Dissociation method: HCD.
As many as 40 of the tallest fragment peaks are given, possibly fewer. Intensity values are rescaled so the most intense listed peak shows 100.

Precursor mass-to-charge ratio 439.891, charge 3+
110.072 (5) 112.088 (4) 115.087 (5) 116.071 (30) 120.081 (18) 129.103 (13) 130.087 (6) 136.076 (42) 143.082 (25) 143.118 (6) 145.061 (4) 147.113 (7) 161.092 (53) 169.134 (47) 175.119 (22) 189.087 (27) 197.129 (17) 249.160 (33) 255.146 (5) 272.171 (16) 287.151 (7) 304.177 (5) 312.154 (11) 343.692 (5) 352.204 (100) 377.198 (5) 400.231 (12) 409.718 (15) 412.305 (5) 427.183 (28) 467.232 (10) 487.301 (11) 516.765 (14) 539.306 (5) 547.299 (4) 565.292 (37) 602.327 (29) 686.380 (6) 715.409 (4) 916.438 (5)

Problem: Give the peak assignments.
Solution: {"immonium R-NH3": 112.088, "immonium F": 120.081, "a(2)+": 161.092, "internal PV-CO": 169.134, "y(1)+": 175.119, "b(2)+": 189.087, "internal PV": 197.129, "y(2)-NH3+": 255.146, "y(2)+": 272.171, "internal FR": 304.177, "internal PVD": 312.154, "y(5)-NH3++": 343.692, "y(5)++": 352.204, "y(9)+++": 377.198, "y(3)+": 400.231, "y(6)++": 409.718, "internal PVDD": 427.183, "y(7)++": 467.232, "y(8)++": 516.765, "y(4)-NH3+": 539.306, "y(9)++": 565.292, "y(5)-NH3+": 686.380}

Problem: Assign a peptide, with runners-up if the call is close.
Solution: TSPVDDFRQPR (99%)